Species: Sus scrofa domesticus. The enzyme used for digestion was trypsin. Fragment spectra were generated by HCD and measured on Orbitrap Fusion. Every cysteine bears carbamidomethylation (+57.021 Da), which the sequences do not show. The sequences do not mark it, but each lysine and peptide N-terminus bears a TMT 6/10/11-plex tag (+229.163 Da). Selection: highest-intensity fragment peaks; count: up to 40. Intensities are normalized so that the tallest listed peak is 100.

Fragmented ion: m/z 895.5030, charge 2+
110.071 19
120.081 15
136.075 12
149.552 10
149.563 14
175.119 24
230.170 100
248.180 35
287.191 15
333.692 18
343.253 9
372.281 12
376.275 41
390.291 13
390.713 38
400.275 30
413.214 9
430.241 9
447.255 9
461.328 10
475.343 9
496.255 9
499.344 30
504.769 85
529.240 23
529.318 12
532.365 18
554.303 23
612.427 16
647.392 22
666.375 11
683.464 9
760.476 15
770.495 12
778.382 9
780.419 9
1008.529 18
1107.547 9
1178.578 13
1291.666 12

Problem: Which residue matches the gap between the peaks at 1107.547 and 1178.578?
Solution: With a residue mass of 71.037, alanine (A) matches the gap of 71.031.

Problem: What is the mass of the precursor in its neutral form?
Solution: 1788.991 Da = 2 × (m/z − 1.00728).

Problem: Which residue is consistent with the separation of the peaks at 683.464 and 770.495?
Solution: The gap comes to 87.031. The residue that fits is serine (S), residue mass 87.032.

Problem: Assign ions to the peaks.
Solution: y(1) +R at 175.119, y(4) +PAS at 430.241, y(7) +NYA at 778.382, y(10) +SLE at 1107.547, y(11) +A at 1178.578, y(12) +I at 1291.666, b(1) +G at 287.191, b(2) +L at 400.275, b(3) +V at 499.344, b(4) +I at 612.427, b(5) +A at 683.464, b(6) +S at 770.495, y(4)-17 at 413.214, a(2) at 372.281, immonium Y at 136.075, cleaved tag at 230.170

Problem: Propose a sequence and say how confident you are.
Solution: GLVIASLENYAPASR
Chance of being right: 0.99